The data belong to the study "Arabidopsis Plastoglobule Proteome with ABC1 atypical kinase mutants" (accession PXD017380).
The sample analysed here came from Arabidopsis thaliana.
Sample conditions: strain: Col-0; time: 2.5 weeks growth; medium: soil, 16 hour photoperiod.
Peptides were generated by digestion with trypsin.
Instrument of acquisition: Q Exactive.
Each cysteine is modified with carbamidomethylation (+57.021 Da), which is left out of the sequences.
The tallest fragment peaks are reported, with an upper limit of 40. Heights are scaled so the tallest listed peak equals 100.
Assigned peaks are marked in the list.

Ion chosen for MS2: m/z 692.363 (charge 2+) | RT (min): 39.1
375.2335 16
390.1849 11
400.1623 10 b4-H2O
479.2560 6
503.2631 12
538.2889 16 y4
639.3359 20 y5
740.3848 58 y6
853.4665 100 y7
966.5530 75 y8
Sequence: GSSWLLTTYLDK
Estimated confidence: good, 90%
Other candidates: -
Formula: C64H98N14O20; Theoretical neutral mass: 1382.7082 Da; Bond coverage: 5 of 11; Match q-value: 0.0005; Source protein: Probable plastid-lipid-associated protein 3, chloroplastic (PAP3, O82291); Location: 341-352; Stretches of unproven order: G1-W4, Y9-K12